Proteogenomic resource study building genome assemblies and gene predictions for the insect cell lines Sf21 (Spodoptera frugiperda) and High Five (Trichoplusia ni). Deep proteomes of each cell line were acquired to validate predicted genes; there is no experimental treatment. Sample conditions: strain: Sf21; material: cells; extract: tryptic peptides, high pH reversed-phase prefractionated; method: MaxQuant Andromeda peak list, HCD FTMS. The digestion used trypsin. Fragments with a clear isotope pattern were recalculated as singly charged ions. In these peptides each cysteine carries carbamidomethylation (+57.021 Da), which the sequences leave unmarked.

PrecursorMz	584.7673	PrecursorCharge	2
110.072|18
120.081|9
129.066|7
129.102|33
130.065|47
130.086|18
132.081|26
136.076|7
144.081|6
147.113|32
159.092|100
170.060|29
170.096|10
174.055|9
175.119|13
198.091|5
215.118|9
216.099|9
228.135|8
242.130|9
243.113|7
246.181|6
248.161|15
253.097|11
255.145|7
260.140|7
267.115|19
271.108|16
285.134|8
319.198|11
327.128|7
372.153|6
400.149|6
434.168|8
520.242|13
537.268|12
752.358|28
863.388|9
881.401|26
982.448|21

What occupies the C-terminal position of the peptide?
Lysine (K).

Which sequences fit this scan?
WTESQW[Dioxidation]ATK
Estimated probability: 0.90

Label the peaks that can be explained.
129.102 (y1-H2O), 130.086 (y1-NH3), 147.113 (y1), 159.092 (imm(W)), 216.099 (SQ internal), 248.161 (y2), 260.140 (a2), 319.198 (y3), 434.168 (SQW[Dioxidation] internal), 520.242 (y4-NH3), 537.268 (y4), 752.358 (y6), 863.388 (y7-H2O), 881.401 (y7), 982.448 (y8)